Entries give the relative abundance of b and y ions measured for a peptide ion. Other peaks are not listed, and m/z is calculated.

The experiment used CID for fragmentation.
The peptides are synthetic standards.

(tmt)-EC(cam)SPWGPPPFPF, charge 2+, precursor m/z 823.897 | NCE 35
263.139 25 y2
359.213 1 b1
507.260 3 y4
519.243 2 b2
604.313 13 y5
606.275 12 b3
701.366 75 y6
703.328 4 b4
758.387 100 y7
889.408 100 b5
944.466 2 y8
946.429 85 b6
1041.519 7 y9
1043.482 14 b7
1140.535 2 b8
1384.656 84 b10

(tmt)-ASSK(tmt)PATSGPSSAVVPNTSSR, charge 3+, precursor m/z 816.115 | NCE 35
301.207 6 b1
331.167 4 y6++
388.239 4 b2
416.768 21 b4++
430.235 4 y8++
450.231 11 y4
475.271 4 b3
500.813 17 b6++
509.270 4 y10++
551.337 21 b7++
552.786 6 y11++
564.274 6 y5
594.853 30 b8++
601.312 6 y12++
623.364 34 b9++
629.823 4 y13++
661.326 85 y6
671.890 11 b10++
673.339 2 y14++
715.406 25 b11++
759.381 28 y16++
760.395 51 y7
794.441 79 b13++
807.908 47 y17++
832.529 11 b4
843.975 100 b14++
859.463 25 y8
893.509 66 b15++
929.582 8 b5
930.500 17 y9
986.537 13 y18++
999.057 2 b17++
1000.619 8 b6
1017.532 13 y10
1030.053 8 y19++
1049.581 4 b18++
1073.569 30 y20++
1101.667 6 b7
1104.564 6 y11
1136.613 36 b20++
1188.699 4 b8
1201.617 19 y12
1245.720 6 b9
1258.639 19 y13
1345.671 11 y14
1446.718 8 y15
1614.808 13 y17
1786.011 4 b15

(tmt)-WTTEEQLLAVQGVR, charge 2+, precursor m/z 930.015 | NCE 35
331.209 6 y3
416.250 41 b1
428.274 1 y8++
459.267 14 y4
517.297 22 b2
556.825 3 y10++
558.336 23 y5
618.345 15 b3
629.373 46 y6
671.870 1 y12++
722.394 1 y13++
742.457 37 y7
747.387 47 b4
855.541 32 y8
876.430 52 b5
983.600 47 y9
1004.489 51 b6
1112.642 55 y10
1117.573 52 b7
1230.657 53 b8
1241.685 30 y11
1301.694 45 b9
1342.733 49 y12
1400.762 29 b10
1443.780 100 y13
1528.821 10 b11
1585.842 6 b12
1684.911 18 b13

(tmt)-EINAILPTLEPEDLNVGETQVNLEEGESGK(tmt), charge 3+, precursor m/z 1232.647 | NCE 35
359.213 1 b1
376.276 4 y1
433.297 5 y2
472.297 3 b2
482.743 6 y7++
520.329 10 y3
539.285 1 y8++
586.340 8 b3
596.306 1 y9++
645.841 2 y10++
649.372 3 y4
657.377 16 b4
706.393 15 y5
709.870 2 y11++
760.394 2 y12++
770.461 51 b5
824.915 4 y13++
835.436 16 y6
853.426 17 y14++
883.545 99 b6
902.960 6 y15++
959.981 9 y16++
964.478 22 y7
980.598 5 b7
1016.523 8 y17++
1074.037 7 y18++
1077.562 14 y8
1081.646 11 b8
1138.558 4 y19++
1187.085 47 y20++
1191.605 58 y9
1194.729 30 b9
1251.606 13 y21++
1290.674 19 y10
1308.148 5 y22++
1323.772 67 b10
1358.672 4 y23++
1407.198 100 y24++
1418.732 12 y11
1420.825 3 b11
1463.740 48 y25++
1519.780 13 y12
1549.867 5 b12
1555.801 4 y27++
1612.822 3 y28++
1648.823 3 y13
1664.894 5 b13
1669.364 3 y29++
1705.844 17 y14
1777.979 8 b14
1804.913 3 y15
1892.021 3 b15
1918.956 2 y16
1991.090 9 b16

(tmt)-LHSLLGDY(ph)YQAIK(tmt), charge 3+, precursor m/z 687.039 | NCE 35
284.176 2 b3++
340.718 2 b4++
343.254 5 b1
344.731 2 y4++
376.276 57 y1
397.260 2 b5++
425.771 2 b6++
426.263 2 y5++
480.313 4 b2
483.285 15 b7++
489.360 46 y2
547.778 2 y6++
560.397 45 y3
567.345 4 b3
604.799 37 b8++
605.291 28 y7++
633.802 15 y8++
680.429 1 b4
688.456 2 y4
690.344 1 y9++
746.886 1 y10++
750.360 86 b10++
785.879 100 b11++
790.402 3 y11++
793.513 17 b5
842.421 23 b12++
850.535 6 b6
851.519 11 y5
858.932 1 y12++
965.562 4 b7
1094.548 3 y6
1208.591 3 b8
1209.575 3 y7
1266.597 1 y8
1371.655 3 b9

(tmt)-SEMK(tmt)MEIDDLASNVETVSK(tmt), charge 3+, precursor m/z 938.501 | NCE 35
376.276 7 y1
446.245 3 b2
463.308 22 y2
467.775 2 b4++
533.295 3 b5++
562.376 9 y3
577.285 1 b3
597.817 14 b6++
654.359 7 b7++
663.424 22 y4
711.872 48 b8++
769.386 100 b9++
792.466 37 y5
810.438 2 y13++
825.928 36 b10++
861.446 43 b11++
874.959 3 y14++
891.535 14 y6
904.962 19 b12++
961.984 39 b13++
1005.578 9 y7
1011.518 38 b14++
1065.584 2 b5
1076.039 14 b15++
1092.610 17 y8
1119.109 7 y16++
1126.563 10 b16++
1163.647 10 y9
1176.097 11 b17++
1184.629 3 y17++
1194.626 2 b6
1219.613 5 b18++
1276.731 12 y10
1307.710 2 b7
1391.758 8 y11
1422.737 3 b8
1506.785 1 y12
1537.764 2 b9
1650.848 2 b10
1721.885 2 b11

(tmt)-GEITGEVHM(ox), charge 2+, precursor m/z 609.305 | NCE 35
303.112 21 y2
402.181 17 y3
416.234 4 b2
526.782 91 b8++
529.318 5 b3
588.245 3 y5
630.366 4 b4
687.387 3 b5
689.292 2 y6
802.376 2 y7
816.430 62 b6
915.498 100 b7
1052.557 7 b8

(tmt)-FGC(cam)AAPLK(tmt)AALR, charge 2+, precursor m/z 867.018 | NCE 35
288.203 3 y2
359.240 4 y3
377.239 35 b1
430.277 14 y4
434.260 14 b2
450.813 3 y6++
499.340 6 y7++
534.858 4 y8++
570.377 7 y9++
594.291 35 b3
650.392 7 y10++
652.383 20 b8++
665.328 66 b4
678.903 30 y11++
687.902 21 b9++
723.421 42 b10++
736.365 100 b5
779.963 89 b11++
787.535 31 y5
833.418 8 b6
900.619 6 y6
946.502 8 b7
997.672 99 y7
1068.709 45 y8
1139.746 38 y9
1299.777 24 y10
1303.760 20 b8
1356.798 65 y11
1374.797 4 b9
1445.834 14 b10
1558.918 56 b11

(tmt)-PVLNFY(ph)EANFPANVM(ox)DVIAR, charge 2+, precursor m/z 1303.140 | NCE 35
426.291 15 b2
458.309 26 y4
539.375 24 b3
573.336 6 y5
624.824 1 y11++
653.418 32 b4
681.845 1 y12++
717.364 1 y13++
720.371 8 y6
800.487 17 b5
819.439 10 y7
903.400 3 y15++
933.482 11 y8
976.934 4 y16++
1004.519 6 y9
1033.956 4 y17++
1043.516 23 b6
1090.498 2 y18++
1101.572 100 y10
1172.559 47 b7
1243.596 33 b8
1248.641 44 y11
1357.639 40 b9
1362.683 15 y12
1433.721 25 y13
1504.708 85 b10
1562.763 10 y14
1601.760 3 b11
1672.797 14 b12
1786.840 7 b13
1805.793 6 y15
1885.909 12 b14
1952.861 11 y16

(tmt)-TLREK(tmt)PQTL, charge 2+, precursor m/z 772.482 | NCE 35
331.218 7 b1
444.302 9 b2
458.261 13 y4
543.855 55 b5++
550.835 4 y7++
592.382 9 b6++
600.403 26 b3
607.377 14 y8++
656.411 65 b7++
706.935 100 b8++
729.446 63 b4
815.519 71 y5
944.561 21 y6
1086.703 34 b5
1100.662 8 y7
1183.756 1 b6
1213.747 10 y8
1311.815 3 b7

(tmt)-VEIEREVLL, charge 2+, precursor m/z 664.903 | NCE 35
245.186 5 y2
329.239 12 b1
428.758 21 b5++
458.281 28 b2
493.279 37 b6++
542.814 53 b7++
571.365 18 b3
599.356 100 b8++
629.398 30 y5
700.408 37 b4
758.441 8 y6
856.509 1 b5
871.525 34 y7
985.552 2 b6
1000.567 41 y8
1084.620 11 b7
1197.704 3 b8

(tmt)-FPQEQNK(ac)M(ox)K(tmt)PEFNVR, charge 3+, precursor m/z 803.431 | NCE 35
274.187 2 y2
377.239 35 b1
388.230 3 y3
535.299 26 y4
559.830 11 y7++
572.303 11 b7++
602.350 7 b3
633.347 4 y8++
718.400 3 y9++
731.393 19 b4
761.394 29 y6
775.422 4 y10++
824.450 24 b9++
839.451 18 y11++
859.451 5 b5
872.976 5 b10++
903.972 3 y12++
937.498 12 b11++
968.001 3 y13++
973.494 7 b6
1011.032 4 b12++
1016.528 100 y14++
1068.053 8 b13++
1117.588 22 b14++
1118.652 14 y7
1143.600 4 b7
1265.687 2 y8
1290.635 2 b8
1435.793 1 y9